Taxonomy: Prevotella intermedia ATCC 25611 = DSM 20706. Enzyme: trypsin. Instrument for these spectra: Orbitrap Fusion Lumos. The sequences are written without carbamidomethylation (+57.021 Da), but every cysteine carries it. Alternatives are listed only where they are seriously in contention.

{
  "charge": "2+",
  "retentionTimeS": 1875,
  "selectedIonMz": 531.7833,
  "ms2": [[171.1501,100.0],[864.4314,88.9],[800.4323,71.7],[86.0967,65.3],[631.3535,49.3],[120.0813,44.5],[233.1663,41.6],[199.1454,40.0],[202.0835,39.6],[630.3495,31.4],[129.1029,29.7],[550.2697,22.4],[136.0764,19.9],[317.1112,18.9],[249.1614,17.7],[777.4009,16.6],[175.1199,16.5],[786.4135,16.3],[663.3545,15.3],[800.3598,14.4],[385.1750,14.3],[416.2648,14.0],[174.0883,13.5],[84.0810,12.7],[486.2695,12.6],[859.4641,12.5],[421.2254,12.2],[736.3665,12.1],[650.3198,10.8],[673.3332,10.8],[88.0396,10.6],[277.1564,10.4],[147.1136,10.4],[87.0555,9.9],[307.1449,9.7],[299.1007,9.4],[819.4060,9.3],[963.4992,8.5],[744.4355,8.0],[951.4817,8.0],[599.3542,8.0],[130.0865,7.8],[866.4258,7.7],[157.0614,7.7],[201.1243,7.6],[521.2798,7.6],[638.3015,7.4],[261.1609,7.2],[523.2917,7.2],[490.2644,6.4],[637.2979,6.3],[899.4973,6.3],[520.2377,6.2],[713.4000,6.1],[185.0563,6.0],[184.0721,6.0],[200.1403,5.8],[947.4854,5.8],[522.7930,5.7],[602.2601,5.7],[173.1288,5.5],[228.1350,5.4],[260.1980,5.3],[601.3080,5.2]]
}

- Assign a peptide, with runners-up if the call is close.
  VVSNIEVM(ox)R
Assignment confidence: 0.99

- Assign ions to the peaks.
  y1 175.1199; y3 421.2254; y4 550.2697; y5 663.3545; y6 777.4009; y7 864.4314; y8 963.4992; b2 199.1454; y4-CH4SO 486.2695; y5-CH4SO 599.3542; y6-CH4SO 713.4000; y7-CH4SO 800.4323; y8-CH4SO 899.4973; a2 171.1501; imm. L/I 86.0967; imm. N 87.0555

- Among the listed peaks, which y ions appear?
  y1, y3, y4, y5, y6, y7 and y8.

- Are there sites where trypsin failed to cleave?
  None were missed.

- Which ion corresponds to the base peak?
  m/z 171.1501 is labelled a2, which refers to the first 2 residues (VV), charge 1+, minus CO.

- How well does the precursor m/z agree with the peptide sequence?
  The computed m/z is 531.7842; the error is therefore -1.8 ppm.